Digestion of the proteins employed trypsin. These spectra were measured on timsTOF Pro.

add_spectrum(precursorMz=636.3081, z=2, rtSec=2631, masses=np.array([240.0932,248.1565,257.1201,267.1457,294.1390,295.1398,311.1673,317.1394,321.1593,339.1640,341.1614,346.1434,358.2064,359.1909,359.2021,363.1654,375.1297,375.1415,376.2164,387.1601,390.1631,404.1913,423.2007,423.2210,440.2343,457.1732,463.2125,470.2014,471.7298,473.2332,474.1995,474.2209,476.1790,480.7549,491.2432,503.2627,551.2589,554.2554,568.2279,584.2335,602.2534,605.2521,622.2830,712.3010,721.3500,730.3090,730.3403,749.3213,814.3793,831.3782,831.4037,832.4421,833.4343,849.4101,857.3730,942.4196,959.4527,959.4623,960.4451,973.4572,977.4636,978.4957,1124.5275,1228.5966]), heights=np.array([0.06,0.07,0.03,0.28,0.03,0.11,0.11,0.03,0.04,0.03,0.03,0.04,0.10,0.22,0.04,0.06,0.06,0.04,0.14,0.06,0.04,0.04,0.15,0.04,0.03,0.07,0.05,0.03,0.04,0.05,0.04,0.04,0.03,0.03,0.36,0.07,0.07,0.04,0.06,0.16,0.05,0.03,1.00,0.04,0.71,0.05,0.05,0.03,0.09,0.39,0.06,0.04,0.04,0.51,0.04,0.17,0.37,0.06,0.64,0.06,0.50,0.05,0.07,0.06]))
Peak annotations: 248.1565 is y2, 257.1201 is internal-QQ, 267.1457 is a2, 295.1398 is b2, 346.1434 is internal-VMD, 358.2064 is y3-H2O, 359.1909 is y3-NH3, 375.1297 is internal-MDQ, 376.2164 is y3, 404.1913 is internal-FQQ, 423.2007 is b3, 473.2332 is y4-H2O, 474.1995 is internal-QVMD, 474.2209 is y4-NH3, 476.1790 is internal-MDQT, 491.2432 is y4, 551.2589 is b4, 554.2554 is y9-NH3^2, 605.2521 is y5-NH3, 622.2830 is y5, 721.3500 is y6, 831.4037 is y7-H2O, 849.4101 is y7, 959.4623 is y8-H2O, 960.4451 is y8-NH3, 977.4636 is y8, 1124.5275 is y9
Best candidate: FFQQVMDQTK - very strong
Modified residues: none
Elemental formula: C57H86N14O17S
Precursor mass error: +0.0 ppm
Intensity explained: 67%
Cleavages seen: 8 of 9
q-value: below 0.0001